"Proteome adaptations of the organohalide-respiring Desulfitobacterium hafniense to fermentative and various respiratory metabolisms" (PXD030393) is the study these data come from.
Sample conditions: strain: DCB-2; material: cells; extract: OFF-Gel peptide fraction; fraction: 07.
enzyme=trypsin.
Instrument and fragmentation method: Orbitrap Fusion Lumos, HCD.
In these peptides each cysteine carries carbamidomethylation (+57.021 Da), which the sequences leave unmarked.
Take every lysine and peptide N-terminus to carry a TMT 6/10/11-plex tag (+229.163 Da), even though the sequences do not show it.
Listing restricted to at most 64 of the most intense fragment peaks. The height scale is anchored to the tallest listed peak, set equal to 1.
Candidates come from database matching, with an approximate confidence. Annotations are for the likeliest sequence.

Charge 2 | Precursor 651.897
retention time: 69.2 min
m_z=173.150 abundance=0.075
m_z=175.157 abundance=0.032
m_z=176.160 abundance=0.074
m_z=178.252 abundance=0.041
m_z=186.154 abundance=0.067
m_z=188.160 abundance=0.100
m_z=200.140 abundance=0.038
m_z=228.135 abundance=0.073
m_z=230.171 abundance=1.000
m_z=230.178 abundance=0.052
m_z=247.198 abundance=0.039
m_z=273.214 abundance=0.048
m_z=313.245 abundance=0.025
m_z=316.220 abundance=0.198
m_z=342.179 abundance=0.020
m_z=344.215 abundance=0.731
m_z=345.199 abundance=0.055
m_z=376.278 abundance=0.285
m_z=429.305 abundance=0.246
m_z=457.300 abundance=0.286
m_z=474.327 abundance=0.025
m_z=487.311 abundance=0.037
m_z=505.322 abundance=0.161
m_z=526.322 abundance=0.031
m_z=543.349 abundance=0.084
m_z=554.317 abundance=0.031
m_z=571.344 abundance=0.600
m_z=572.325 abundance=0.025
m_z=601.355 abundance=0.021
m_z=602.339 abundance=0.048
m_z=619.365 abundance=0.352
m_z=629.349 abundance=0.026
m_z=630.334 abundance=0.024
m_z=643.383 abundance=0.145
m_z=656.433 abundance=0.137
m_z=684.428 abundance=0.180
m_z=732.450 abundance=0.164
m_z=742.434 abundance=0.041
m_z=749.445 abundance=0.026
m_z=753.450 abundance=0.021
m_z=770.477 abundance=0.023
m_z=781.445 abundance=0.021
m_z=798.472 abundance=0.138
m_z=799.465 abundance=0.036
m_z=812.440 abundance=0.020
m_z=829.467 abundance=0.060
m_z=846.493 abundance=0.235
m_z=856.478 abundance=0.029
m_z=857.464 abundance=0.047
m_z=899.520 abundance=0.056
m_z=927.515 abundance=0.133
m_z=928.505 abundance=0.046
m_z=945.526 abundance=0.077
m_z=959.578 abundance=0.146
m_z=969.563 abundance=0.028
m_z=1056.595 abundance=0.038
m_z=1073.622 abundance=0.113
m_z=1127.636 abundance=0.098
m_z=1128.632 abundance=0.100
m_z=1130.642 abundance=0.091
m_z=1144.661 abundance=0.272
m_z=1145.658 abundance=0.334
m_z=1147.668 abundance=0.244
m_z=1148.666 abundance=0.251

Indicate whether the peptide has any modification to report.
No modifications to list.

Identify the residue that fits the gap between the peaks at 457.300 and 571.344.
Measured gap 114.044 versus residue mass 114.043: a match to asparagine (N).

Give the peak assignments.
200.140 [internal-IN-CO], 228.135 [internal-IN], 230.171 [whole tag], 316.220 [a1], 342.179 [internal-NIN], 344.215 [b1], 376.278 [y1], 429.305 [a2], 457.300 [b2], 487.311 [y2-H2O], 505.322 [y2], 543.349 [a3], 554.317 [b3-NH3], 571.344 [b3], 601.355 [y3-H2O], 602.339 [y3-NH3], 619.365 [y3], 643.383 [prec-NH3 2+], 656.433 [a4], 684.428 [b4], 732.450 [y4], 770.477 [a5], 781.445 [b5-NH3], 798.472 [b5], 829.467 [y5-NH3], 846.493 [y5], 899.520 [a6], 927.515 [b6], 959.578 [y6]

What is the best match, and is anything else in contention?
* NININEK 99%